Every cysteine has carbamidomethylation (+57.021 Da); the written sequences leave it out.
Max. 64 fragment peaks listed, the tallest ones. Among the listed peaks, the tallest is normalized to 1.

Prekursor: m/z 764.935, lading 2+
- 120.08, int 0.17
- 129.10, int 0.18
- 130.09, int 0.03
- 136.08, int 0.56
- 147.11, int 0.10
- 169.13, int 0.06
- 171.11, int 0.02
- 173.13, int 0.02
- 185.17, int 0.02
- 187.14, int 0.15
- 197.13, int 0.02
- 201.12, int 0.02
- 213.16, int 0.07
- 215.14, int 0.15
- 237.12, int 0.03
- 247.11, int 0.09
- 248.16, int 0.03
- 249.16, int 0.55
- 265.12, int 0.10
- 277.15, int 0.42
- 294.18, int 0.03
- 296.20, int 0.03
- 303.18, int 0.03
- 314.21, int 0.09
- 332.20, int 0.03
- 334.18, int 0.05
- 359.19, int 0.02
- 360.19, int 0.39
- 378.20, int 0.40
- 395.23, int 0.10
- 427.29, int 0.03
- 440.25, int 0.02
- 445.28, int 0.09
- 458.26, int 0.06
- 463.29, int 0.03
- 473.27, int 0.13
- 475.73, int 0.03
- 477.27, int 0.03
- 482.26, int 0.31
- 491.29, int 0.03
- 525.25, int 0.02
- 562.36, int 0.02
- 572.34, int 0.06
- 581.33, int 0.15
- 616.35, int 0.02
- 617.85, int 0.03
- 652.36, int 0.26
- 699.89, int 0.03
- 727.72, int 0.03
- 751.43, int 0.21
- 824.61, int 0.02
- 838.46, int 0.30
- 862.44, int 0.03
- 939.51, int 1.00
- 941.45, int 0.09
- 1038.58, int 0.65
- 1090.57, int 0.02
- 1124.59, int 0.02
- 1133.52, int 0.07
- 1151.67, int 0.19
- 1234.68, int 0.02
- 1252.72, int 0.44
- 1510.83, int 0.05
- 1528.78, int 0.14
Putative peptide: LYTLVTSVAVSTFK
Confidence: 99%
Other contenders: n/a
Monoisotopic mass: 1527.8548 Da; Matched intensity: 88%; Bonds covered: 12 of 13; Protein match: Large ribosomal subunit protein eL31 (NEMVEDRAFT_v1g235042, A7S786); Residues: 99-112; Neutral mass: 1527.855 Da; Residues whose order the peaks leave open: L1-Y2
Assignments: 120.08 is imm F, 129.10 is y1-H2O, 130.09 is y1-NH3, 136.08 is imm Y, 147.11 is y1, 171.11 is internal-VA, 173.13 is internal-VT-CO, 185.17 is internal-LV-CO, 187.14 is internal-TL-CO, 197.13 is internal-TL-H2O, 201.12 is internal-VT, 213.16 is internal-LV, 215.14 is internal-TL, 237.12 is internal-YT-CO, 247.11 is internal-YT-H2O, 249.16 is a2, 265.12 is internal-YT, 277.15 is b2, 294.18 is y2, 296.20 is internal-TLV-H2O, 314.21 is internal-TLV, 359.19 is internal-TSVA, 360.19 is b3-H2O, 378.20 is b3, 395.23 is y3, 463.29 is a4, 473.27 is b4-H2O, 477.27 is internal-YTLV, 482.26 is y4, 491.29 is b4, 572.34 is b5-H2O, 581.33 is y5, 617.85 is y12-H2O++, 652.36 is y6, 751.43 is y7, 838.46 is y8, 939.51 is y9, 1038.58 is y10, 1151.67 is y11, 1252.72 is y12

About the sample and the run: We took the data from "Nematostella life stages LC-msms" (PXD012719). Material from Nematostella vectensis was analysed. Cleavage enzyme: trypsin. Instrument = Q Exactive. Charge deconvolution was applied to those fragments whose charge was readable.